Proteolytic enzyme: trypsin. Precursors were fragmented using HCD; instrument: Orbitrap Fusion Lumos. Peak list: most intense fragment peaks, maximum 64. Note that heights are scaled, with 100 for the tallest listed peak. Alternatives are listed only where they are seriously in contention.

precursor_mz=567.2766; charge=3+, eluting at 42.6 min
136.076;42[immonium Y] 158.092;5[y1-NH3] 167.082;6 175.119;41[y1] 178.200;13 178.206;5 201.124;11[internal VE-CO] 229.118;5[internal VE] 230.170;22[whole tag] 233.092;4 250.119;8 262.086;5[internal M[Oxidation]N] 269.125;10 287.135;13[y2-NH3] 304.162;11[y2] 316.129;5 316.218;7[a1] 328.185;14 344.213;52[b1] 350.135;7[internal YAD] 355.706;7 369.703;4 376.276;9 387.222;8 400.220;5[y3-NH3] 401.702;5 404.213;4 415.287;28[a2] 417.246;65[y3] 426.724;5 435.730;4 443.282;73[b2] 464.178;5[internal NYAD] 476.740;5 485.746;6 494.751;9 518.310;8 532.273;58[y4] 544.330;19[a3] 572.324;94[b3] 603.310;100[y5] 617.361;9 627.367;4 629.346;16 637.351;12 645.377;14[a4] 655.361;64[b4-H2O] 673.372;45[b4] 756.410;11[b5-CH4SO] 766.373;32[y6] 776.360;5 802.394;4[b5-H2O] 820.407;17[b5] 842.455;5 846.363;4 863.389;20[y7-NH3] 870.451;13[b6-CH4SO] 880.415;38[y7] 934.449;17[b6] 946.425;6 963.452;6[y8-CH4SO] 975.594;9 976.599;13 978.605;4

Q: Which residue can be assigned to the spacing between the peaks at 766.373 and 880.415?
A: The gap equals 114.042 and corresponds to asparagine (N), which has a residue mass of 114.043.

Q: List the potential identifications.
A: [TMT6plex]-NVETM[Oxidation]NYADIER - firm

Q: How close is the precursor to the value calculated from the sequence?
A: Using the theoretical m/z of 567.2768, one obtains an error of -0.4 ppm.

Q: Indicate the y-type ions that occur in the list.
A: y1, y2, y3, y4, y5, y6 and y7.

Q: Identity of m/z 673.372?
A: The peak at m/z 673.372 belongs to b4, i.e. the first 4 residues (NVET), charge 1+.